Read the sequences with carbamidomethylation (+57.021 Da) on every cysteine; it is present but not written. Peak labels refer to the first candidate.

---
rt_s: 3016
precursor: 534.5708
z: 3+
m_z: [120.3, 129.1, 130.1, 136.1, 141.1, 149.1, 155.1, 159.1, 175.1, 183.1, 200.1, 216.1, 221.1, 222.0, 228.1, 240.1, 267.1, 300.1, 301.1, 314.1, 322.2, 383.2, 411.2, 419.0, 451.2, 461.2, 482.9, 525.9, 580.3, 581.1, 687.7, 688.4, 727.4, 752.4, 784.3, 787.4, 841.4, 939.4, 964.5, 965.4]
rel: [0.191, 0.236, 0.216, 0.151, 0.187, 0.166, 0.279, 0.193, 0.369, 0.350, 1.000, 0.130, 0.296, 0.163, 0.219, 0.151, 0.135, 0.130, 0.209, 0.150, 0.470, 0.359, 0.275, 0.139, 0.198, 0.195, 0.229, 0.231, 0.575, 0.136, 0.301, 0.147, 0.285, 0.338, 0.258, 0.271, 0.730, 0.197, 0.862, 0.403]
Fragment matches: {"175.1": "y(1)", "322.2": "y(2)", "451.2": "y(3)", "752.4": "y(5)", "964.5": "y(7)", "482.9": "y(7)²⁺", "411.2": "y(9)³⁺", "687.7": "y(11)²⁺", "228.1": "b(2)", "200.1": "a(2)", "159.1": "Imm-W", "965.4": "y(7) iso1"}
Peptide: NISGEHPDWDEFR (prob. 0.99)
Mods: none
Error: -0.0 ppm
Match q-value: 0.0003
From protein: Pyridoxamine 5'-phosphate oxidase family protein (MSMEG_5170, A0R2M8)
Organism: Mycolicibacterium smegmatis
Precursor neutral mass: 1600.691 Da
Order not fixed by the main ion series: N1-I2, S3-G4, E5-H6, P7-D8, W9-D10

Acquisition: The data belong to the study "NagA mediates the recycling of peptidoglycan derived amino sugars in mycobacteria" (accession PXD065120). Taxon: Mycolicibacterium smegmatis. The sample: material: whole cells; medium: Middlebrook 7H9; time: mid-exponential phase (OD600 0.8); genotype: nagA deletion mutant. Cleaved with trypsin. These spectra were measured on Orbitrap Fusion. Low-resolution MS/MS; allow 0.5 m/z on fragment masses.